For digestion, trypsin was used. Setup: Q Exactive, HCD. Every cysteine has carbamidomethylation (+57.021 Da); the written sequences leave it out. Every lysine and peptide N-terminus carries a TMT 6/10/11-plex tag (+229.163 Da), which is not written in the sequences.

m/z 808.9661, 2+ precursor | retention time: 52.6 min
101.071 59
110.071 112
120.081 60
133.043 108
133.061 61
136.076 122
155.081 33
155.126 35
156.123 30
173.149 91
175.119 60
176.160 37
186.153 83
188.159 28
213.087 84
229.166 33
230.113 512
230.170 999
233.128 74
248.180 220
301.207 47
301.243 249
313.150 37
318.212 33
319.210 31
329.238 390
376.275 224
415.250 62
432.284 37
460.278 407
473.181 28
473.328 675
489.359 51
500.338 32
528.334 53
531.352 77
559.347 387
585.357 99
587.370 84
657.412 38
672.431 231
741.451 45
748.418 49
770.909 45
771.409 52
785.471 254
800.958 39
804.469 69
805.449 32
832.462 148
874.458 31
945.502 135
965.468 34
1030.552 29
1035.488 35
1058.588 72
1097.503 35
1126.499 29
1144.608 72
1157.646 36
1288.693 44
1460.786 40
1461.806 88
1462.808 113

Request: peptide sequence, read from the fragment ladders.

The precursor ion (m/z 808.9661, charge 2+) has a neutral mass of 1615.918 Da.

From the C-terminus, the y series, with water plus one proton (19.018) as its origin:
y1 376.275: +357.257 = K(+229.16)
y2 473.328: +97.053 = P
y3 587.370: +114.042 = N
y5 785.471: +198.101 = a gap (could be P + T, in either order)
y6 945.502: +160.031 = C(+57.02)
y7 1058.588: +113.086 = L/I
y8 1157.646: +99.058 = V
y9 1288.693: +131.047 = M
The gap from the last y ion to the whole peptide (MH+) is 328.23, which corresponds to V with the terminal +229.16

b ladder, starting at 1.007 for a proton, read from the N-terminus:
b1 329.238: +328.231 = V with the terminal +229.16
b2 460.278: +131.040 = M
b3 559.347: +99.069 = V
b4 672.431: +113.084 = L/I
b5 832.462: +160.031 = C(+57.02)
b? 1144.608: +312.146 = an unresolved gap
Final b -> MH+ less water: 454.31 = a gap (could be K(+229.16) + P, in either order)

These steps get as far as VMVLC<198.101>NPK, leaving the gaps open. Any L could be I.

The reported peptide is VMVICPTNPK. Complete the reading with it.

Gap 198.101 -> PT (198.100)
Peptide mass: 1615.920 Da (calculated).

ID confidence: 0.99
What each peak is: intact tag (230.170), y2 (473.328), b2 (460.278), b1 (329.238), b3 (559.347), y5 (785.471), a1 (301.243), b4 (672.431), y1 (376.275), b5 (832.462), y6 (945.502), imm(C(cam)) (133.043), y3 (587.370), a3 (531.352), y7 (1058.588), b8 (1144.608), a5 (804.469), y9 (1288.693), int(PTN) (313.150), a2 (432.284), y8 (1157.646), int(CPTN) (473.181)